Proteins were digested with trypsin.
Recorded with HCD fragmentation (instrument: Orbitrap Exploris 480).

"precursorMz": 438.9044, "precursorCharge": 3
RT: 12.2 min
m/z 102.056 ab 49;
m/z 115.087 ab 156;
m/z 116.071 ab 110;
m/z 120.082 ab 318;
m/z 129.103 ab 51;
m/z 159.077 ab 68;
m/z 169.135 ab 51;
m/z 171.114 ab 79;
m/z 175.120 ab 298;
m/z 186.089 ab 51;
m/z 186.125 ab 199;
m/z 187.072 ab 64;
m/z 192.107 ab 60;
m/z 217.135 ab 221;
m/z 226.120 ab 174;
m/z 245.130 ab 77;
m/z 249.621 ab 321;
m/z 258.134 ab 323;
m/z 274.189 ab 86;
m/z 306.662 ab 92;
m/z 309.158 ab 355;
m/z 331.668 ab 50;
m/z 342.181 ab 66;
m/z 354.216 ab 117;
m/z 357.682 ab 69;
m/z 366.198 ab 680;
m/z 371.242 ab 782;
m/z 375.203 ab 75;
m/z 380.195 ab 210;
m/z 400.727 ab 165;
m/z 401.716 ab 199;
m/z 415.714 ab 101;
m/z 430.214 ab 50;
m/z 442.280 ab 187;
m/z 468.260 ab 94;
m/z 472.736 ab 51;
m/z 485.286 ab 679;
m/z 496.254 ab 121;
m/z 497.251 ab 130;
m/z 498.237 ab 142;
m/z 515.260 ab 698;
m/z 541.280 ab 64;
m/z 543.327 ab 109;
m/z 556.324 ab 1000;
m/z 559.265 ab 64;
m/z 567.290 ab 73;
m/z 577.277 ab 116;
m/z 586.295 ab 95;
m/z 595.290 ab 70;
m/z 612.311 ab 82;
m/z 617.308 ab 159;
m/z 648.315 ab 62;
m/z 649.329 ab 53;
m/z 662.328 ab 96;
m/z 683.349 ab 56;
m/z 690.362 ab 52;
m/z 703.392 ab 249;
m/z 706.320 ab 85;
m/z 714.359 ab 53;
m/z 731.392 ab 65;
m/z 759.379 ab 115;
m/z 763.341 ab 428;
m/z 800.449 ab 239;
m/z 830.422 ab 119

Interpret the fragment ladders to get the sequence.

The neutral mass of the precursor (m/z 438.9044, 3+) is 1313.691 Da.

y series, read from the C-terminus, beginning at water plus a proton (19.018):
y1 175.120: +156.102 = R
y2 274.189: +99.069 = V
y3 371.242: +97.053 = P
y4 485.286: +114.044 = N
y5 556.324: +71.038 = A
y6 703.392: +147.068 = F
y7 800.449: +97.057 = P
From the last y ion to the whole peptide (MH+): 514.25 = an unresolved gap

The b ladder begins at 1.007 (a proton) and is read from the N-terminus:
b(n) 515.260: +514.253 = an unresolved gap
b(n) 612.311: +97.051 = P
b(n) 759.379: +147.068 = F
b(n) 830.422: +71.043 = A

Reading, N- to C-terminus: <514.253>PFANPVR (unresolved stretches are given as masses).

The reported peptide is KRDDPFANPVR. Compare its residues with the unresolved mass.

Gap 514.253 -> KRDD (514.250)
Whole peptide: calculated 1313.684 Da, measured 1313.691.

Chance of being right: 0.99
Peak labels: y1 at 175.120, y2 at 274.189, y3 at 371.242, y3^2 at 186.125, y4 at 485.286, y5 at 556.324, y6 at 703.392, y7 at 800.449, y7^2 at 400.727, b4 at 515.260, b4^2 at 258.134, b5 at 612.311, b5^2 at 306.662, b6 at 759.379, b6^2 at 380.195, b7 at 830.422, b7^2 at 415.714, b8^2 at 472.736, y3-NH3 at 354.216, y4-NH3 at 468.260, b3-NH3^2 at 192.107, b4-H2O at 497.251, b4-NH3 at 498.237, b4-NH3^2 at 249.621, b5-NH3 at 595.290, a6 at 731.392, int(AN) at 186.089, int(PF-CO) at 217.135, int(PF) at 245.130, int(PFAN) at 430.214, Imm-F at 120.082